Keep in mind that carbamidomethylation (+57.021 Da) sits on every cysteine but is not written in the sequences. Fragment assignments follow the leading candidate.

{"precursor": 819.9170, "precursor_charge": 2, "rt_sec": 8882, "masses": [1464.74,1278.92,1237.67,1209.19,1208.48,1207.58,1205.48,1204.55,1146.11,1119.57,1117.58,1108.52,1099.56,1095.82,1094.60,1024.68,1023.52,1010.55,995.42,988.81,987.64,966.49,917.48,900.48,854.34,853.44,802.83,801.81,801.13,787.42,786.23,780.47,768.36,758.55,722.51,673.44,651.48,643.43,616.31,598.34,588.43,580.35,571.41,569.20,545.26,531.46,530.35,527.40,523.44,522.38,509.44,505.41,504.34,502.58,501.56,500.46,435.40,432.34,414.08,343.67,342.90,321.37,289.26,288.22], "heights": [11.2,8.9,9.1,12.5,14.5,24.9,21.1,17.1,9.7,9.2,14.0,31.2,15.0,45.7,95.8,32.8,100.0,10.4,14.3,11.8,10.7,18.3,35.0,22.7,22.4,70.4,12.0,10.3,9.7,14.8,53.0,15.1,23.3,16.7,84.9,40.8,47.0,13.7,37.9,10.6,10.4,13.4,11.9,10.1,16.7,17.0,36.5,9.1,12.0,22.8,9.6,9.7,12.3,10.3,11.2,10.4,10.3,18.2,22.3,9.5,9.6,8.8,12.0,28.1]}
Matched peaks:
* 1023.52 = y9
* 1094.60 = y10
* 722.51 = y6
* 853.44 = y7
* 651.48 = y5
* 673.44 = b8
* 616.31 = b7
* 917.48 = b10
* 1024.68 = y9+i
* 288.22 = y2
* 1207.58 = y11
* 768.36 = b9-H2O
* 522.38 = y4
* 900.48 = b10-NH3
* 854.34 = y7+i
* 966.49 = y8
* 432.34 = b5
* 1204.55 = b13
* 545.26 = b6
* 1099.56 = b12-H2O
* 1208.48 = y11+i
* 1117.58 = b12
* 504.34 = y4-H2O
* 1464.74 = b15
* 598.34 = b7-H2O
* 435.40 = y3
Possible sequences: {"N[Deamidated]GSTAIAGIMAESFLR": "98%"}
Mods: deamidation on N1
Elemental formula: C70H115N19O24S
Calculated mass: 1637.8083 Da
Bonds covered: 11 of 15
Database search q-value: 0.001
Source protein: Phospho-2-dehydro-3-deoxyheptonate aldolase, Trp-sensitive (aroH, Q8X5W4)
Order not shown by the fragments: N1-A5

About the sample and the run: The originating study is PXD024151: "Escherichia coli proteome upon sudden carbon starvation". The analysed material came from Escherichia coli. The sample: material: cells. The digestion used trypsin. Spectra from LTQ Orbitrap Elite, fragmentation method CID. Fragment tolerance: 0.5 m/z.